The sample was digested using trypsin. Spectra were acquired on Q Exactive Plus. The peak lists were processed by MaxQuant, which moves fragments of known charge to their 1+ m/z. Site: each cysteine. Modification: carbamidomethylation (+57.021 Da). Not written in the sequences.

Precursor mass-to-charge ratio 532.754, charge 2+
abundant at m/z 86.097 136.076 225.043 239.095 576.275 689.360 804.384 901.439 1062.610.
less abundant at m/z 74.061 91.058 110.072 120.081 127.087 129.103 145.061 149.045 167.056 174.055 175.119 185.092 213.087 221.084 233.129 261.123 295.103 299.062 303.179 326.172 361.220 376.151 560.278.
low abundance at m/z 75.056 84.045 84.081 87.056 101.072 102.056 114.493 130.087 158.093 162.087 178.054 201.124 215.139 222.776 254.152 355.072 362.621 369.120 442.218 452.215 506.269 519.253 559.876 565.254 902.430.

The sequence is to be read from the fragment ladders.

Precursor m/z 532.754 at 2+ works out to 1063.493 Da neutral mass.

Reading the y ions from the C-terminus, with water plus a proton (19.018) as the start:
y1 175.119: +156.101 = R
y2 303.179: +128.060 = Q
y4 519.253: +216.074 = perhaps D + T, or E + S (order unknown)
y5 576.275: +57.022 = G
y6 689.360: +113.085 = L/I
y7 804.384: +115.024 = D
y8 901.439: +97.055 = P
From the final y ion to the full peptide (MH+): 163.06 = Y

Series: b; read from: N-terminus; start: a proton (1.007):
b2 261.123: +260.116 = perhaps L/I + M(+15.99), or P + Y (order unknown)
b3 376.151: +115.028 = D

Reading, N- to C-terminus: YPDLG<216.074>QR (unresolved stretches are given as masses). Each L may be isoleucine.

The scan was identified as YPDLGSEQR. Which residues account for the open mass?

216.074 Da is SE, whose residues add up to 216.075.
The peptide's calculated mass is 1063.493 Da.

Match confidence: firm
Annotated peaks: immonium E-H2O at 84.045; immonium L/I at 86.097; immonium Q at 101.072; immonium E at 102.056; immonium Y at 136.076; int. GS at 145.061; y1-NH3 at 158.093; y1 at 175.119; int. PD-CO at 185.092; int. PD at 213.087; a2 at 233.129; b2 at 261.123; y2 at 303.179; int. PDL at 326.172; b3 at 376.151; y8-H2O++ at 442.218; y4 at 519.253; y5 at 576.275; y6 at 689.360; y7 at 804.384; y8 at 901.439